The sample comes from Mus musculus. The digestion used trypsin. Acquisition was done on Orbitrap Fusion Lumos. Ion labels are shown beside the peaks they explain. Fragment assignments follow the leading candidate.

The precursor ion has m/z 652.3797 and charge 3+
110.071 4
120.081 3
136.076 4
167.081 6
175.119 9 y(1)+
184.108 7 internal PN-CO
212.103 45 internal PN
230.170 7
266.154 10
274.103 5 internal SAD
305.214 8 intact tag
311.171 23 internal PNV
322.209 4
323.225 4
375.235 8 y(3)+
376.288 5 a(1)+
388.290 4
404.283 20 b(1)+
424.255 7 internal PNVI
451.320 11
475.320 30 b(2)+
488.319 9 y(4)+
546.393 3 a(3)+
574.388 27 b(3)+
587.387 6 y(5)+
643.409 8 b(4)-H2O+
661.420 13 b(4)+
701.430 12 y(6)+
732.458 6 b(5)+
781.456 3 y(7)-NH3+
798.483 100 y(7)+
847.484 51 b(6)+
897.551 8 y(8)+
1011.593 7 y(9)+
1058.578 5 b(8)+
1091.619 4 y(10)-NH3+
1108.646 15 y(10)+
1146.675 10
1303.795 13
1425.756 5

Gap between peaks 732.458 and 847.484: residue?
The spacing of 115.026 matches aspartate (D), whose residue mass is 115.027.

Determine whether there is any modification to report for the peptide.
Yes, a TMTpro tag on the N-terminus.

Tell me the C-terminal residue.
The residue is arginine (R).

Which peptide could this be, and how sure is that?
[+304.2071]-VAVSADPNVPNVIVTR (very strong, 99%)